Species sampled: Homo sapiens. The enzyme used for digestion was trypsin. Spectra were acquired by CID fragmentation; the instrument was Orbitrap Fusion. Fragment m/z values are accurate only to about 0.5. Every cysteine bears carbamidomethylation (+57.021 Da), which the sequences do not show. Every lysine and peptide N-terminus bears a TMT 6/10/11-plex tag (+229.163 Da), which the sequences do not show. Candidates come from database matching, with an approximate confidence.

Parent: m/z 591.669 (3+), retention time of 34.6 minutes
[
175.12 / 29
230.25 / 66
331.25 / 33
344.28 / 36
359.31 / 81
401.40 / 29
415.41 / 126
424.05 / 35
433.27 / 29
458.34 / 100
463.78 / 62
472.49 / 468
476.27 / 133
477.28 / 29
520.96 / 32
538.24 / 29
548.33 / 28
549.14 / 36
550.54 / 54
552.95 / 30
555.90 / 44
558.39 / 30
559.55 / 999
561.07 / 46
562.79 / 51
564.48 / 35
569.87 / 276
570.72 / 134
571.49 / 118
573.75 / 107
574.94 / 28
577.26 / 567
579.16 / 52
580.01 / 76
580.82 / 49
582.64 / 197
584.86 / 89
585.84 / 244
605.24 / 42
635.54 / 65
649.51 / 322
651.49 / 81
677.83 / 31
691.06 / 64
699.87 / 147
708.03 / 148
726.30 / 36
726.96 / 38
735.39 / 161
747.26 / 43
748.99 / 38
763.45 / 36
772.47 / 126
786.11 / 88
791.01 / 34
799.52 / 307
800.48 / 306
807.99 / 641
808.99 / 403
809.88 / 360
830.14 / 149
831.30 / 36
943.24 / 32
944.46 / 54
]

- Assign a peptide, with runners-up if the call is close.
  ELKNPQETAER (prob. 99%)

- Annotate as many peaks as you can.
  175.12 (y1), 331.25 (a1), 359.31 (b1), 415.41 (b3++), 458.34 (y4-H2O), 476.27 (y4), 477.28 (y4 isotope), 520.96 (b5++), 584.86 (b6++), 585.84 (p-H2O+++), 605.24 (y5), 649.51 (b7++), 651.49 (y9++), 699.87 (b8++), 708.03 (y10++), 735.39 (b9++), 944.46 (y8)

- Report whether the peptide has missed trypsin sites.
  1, C-terminal to K3.

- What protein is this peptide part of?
  Probable arginine--tRNA ligase, mitochondrial (RARS2, Q5T160), residues 416 to 426.

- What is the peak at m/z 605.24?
  m/z: 605.24 | Ion: y5 | Description: the last 5 residues (ETAER), charge 1+

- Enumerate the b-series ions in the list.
  b1, b3, b5, b6, b7, b8 and b9.